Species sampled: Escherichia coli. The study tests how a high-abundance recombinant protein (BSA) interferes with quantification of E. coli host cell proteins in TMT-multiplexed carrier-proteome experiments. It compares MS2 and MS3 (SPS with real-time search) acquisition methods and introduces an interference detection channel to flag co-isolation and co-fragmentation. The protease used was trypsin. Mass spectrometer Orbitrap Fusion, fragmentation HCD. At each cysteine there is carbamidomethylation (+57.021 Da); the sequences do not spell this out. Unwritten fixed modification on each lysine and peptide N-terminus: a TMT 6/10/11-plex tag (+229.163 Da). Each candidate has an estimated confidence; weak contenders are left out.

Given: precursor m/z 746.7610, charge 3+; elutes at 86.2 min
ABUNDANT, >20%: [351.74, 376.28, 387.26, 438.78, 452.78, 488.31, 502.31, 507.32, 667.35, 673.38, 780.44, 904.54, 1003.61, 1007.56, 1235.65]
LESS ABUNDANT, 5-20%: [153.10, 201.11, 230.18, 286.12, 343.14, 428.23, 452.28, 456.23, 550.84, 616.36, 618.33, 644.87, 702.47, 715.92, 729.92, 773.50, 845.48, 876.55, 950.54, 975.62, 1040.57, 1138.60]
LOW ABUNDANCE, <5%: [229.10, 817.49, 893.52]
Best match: KDAMVPMGGLLCMK, secure
PTMs: only the fixed ones; Molecular formula: C89[13C]12H175N20[15N]3O24S4; Intensity explained: 77%; Bonds covered: 12 of 13; Precursor neutral mass: 2237.261 Da
Explained peaks: b2^2+ at 351.74, y1 at 376.28, b3^2+ at 387.26, b4^2+ at 452.78, b5^2+ at 502.31, y2 at 507.32, b6^2+ at 550.84, b7^2+ at 616.36, y9^2+ at 618.33, b8^2+ at 644.87, y3 at 667.35, b9^2+ at 673.38, b2 at 702.47, b10^2+ at 729.92, b3 at 773.50, y4 at 780.44, a4 at 876.55, y5 at 893.52, b4 at 904.54, y6 at 950.54, a5 at 975.62, b5 at 1003.61, y7 at 1007.56, y8 at 1138.60, y9 at 1235.65